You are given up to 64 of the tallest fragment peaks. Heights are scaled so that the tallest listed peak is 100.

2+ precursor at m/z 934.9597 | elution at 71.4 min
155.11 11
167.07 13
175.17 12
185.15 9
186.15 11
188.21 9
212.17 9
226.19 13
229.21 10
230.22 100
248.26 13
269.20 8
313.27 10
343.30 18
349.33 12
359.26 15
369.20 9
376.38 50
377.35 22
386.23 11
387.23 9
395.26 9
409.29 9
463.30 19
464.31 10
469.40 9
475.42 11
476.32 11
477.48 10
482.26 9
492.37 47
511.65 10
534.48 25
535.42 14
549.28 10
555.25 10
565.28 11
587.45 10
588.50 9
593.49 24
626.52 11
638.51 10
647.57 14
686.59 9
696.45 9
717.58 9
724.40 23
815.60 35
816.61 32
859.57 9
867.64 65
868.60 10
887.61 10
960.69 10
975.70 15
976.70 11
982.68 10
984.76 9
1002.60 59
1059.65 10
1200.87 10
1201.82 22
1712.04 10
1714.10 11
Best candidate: [+229.1629]-FDTMYDGPSYSK[+229.1629], 0.99
Modified residues: a TMT 6/10/11-plex tag on the N-terminus and a TMT 6/10/11-plex tag on K12
Mass error: -1.0 ppm
Intensity explained: 37%
Cleavages seen: 9 of 11
Protein: Neurabin-1 (PPP1R9A, Q9ULJ8)
Organism: Homo sapiens
Measured neutral mass: 1867.905 Da
Order not fixed by the main ion series: F1-D2, P8-S9
Annotated peaks: 867.64 = y6; 1002.60 = b6; 376.38 = y1; 492.37 = b2; 593.49 = b3; 724.40 = b4; 463.30 = y2; 359.26 = y1-NH3; 349.33 = a1; 565.28 = a3; 626.52 = y3; 887.61 = b5; 982.68 = y7; 1059.65 = b7; 868.60 = y6 iso1; 859.57 = a5; 696.45 = a4 or y4-NH3

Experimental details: The sample analysed here came from Homo sapiens. The protease used was trypsin. Fragment spectra were generated by HCD and measured on Orbitrap Fusion. Fragment m/z values are accurate only to about 0.5.